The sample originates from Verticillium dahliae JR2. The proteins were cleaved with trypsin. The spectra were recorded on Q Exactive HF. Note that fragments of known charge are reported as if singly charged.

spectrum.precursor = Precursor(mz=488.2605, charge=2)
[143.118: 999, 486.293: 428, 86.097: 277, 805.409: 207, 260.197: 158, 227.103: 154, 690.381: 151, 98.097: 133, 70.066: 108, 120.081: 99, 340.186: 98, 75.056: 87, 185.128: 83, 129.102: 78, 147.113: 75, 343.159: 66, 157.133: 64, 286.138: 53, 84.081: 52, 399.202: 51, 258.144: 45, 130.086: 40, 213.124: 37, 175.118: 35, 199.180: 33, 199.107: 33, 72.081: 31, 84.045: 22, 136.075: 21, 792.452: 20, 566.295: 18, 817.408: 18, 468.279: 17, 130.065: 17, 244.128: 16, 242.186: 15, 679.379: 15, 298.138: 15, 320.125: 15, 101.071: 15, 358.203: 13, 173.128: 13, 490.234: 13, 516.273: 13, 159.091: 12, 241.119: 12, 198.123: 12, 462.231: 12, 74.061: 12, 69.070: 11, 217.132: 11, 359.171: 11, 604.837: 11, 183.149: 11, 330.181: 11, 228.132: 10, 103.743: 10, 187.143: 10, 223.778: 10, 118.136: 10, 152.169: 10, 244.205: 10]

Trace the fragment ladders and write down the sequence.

The neutral mass calculated from the precursor m/z 488.2605 and charge 2+ is 974.506 Da.

y series, read from the C-terminus, beginning at water plus a proton (19.018):
y1 147.113: +128.095 = K
y2 260.197: +113.084 = L/I
y4 486.293: +226.096 = a mass that would fit E + P
y6 690.381: +204.088 = a mass that would fit F + G
y7 805.409: +115.028 = D
Step from the last y ion to MH+: 170.10 = L/I with the terminal +57.02

Series: b; read from: N-terminus; start: a proton (1.007):
b2 286.138: +285.131 = a mass that would fit E + R, or V + W
b3 343.159: +57.021 = G
b4 490.234: +147.075 = F

Sequence with mass gaps: [+57.0215]-LDGF{226.096}LK. Leu and Ile weigh the same, so both are written L.

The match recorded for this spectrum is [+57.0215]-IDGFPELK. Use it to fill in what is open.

226.096: PE, 226.095 by calculation
The whole peptide comes to 974.507 Da, against 974.506 measured.

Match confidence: 0.90
Peak annotations:
143.118,a1+
486.293,y4+
86.097,immonium L/I
805.409,y7+
260.197,y2+
227.103,int PE
690.381,y6+
70.066,immonium P
120.081,immonium F
340.186,int PEL
129.102,y1-H2O+
147.113,y1+
343.159,b3+
286.138,b2+
84.081,immonium K-NH3
258.144,a2+
130.086,y1-NH3+
199.107,int PE-CO
84.045,immonium E-H2O
468.279,y4-H2O+
242.186,y2-H2O+
320.125,int DGF
490.234,b4+